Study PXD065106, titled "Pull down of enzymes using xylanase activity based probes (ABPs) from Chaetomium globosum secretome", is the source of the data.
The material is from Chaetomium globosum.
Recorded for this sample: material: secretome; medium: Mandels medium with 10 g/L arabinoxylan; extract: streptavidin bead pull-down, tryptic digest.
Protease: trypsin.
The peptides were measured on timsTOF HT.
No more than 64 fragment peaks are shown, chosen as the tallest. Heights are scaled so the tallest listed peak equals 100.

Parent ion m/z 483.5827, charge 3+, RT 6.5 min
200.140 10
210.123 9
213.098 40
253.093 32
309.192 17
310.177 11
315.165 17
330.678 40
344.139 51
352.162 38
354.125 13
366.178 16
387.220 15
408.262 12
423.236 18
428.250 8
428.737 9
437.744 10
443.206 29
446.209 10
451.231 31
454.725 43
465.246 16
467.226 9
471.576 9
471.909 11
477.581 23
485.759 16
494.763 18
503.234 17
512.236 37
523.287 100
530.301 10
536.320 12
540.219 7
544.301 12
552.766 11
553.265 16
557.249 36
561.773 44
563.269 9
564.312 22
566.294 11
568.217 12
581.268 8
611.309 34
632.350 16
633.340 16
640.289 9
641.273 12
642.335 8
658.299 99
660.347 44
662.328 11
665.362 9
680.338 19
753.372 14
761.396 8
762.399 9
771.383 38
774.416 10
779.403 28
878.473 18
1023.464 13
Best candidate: QVVVDHITNVMGH
Posterior probability: 99%
Precursor mass error: +1.4 ppm
Share of listed intensity explained: 78%
Cleavages seen: 10 of 12
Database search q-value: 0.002
Protein: Beta-xylanase (CHGG_03680, Q2H7X4)
Organism: Chaetomium globosum
Neutral mass: 1447.726 Da
Peptide ends: one end was not made by the enzyme
Order taken from the database: Q1-V2, G12-H13
Annotation:
200.140 10 a2
210.123 9 b2-H2O
213.098 40 y2
253.093 32 int. DH
309.192 17 b3-H2O
310.177 11 b3-NH3
315.165 17 int. TNV
330.678 40 b6-H2O++
344.139 51 y3
352.162 38 int. VDH
354.125 13 unknown
366.178 16 int. DHI
387.220 15 b7-H2O++
408.262 12 b4-H2O
423.236 18 unknown
428.250 8 int. ITNV
428.737 9 unknown
437.744 10 b8-H2O++
443.206 29 y4
446.209 10 y8-NH3++
451.231 31 int. VVDH
454.725 43 y8++
465.246 16 int. VDHI
467.226 9 int. DHIT
471.576 9 unknown
471.909 11 unknown
477.581 23 precursor-H2O+++
485.759 16 unknown
494.763 18 b9-H2O++
503.234 17 y9-H2O++
512.236 37 y9++
523.287 100 b5-H2O
530.301 10 unknown
536.320 12 unknown
540.219 7 y5-NH3
544.301 12 b10-H2O++
552.766 11 y10-H2O++
553.265 16 y10-NH3++
557.249 36 y5
561.773 44 y10++
563.269 9 unknown
564.312 22 unknown
566.294 11 unknown
568.217 12 unknown
581.268 8 unknown
611.309 34 y11++
632.350 16 unknown
633.340 16 unknown
640.289 9 y6-H2O
641.273 12 y6-NH3
642.335 8 unknown
658.299 99 y6
660.347 44 b6-H2O
662.328 11 unknown
665.362 9 unknown
680.338 19 unknown
753.372 14 y7-H2O
761.396 8 unknown
762.399 9 unknown
771.383 38 y7
774.416 10 b7-NH3
779.403 28 unknown
878.473 18 unknown
1023.464 13 y9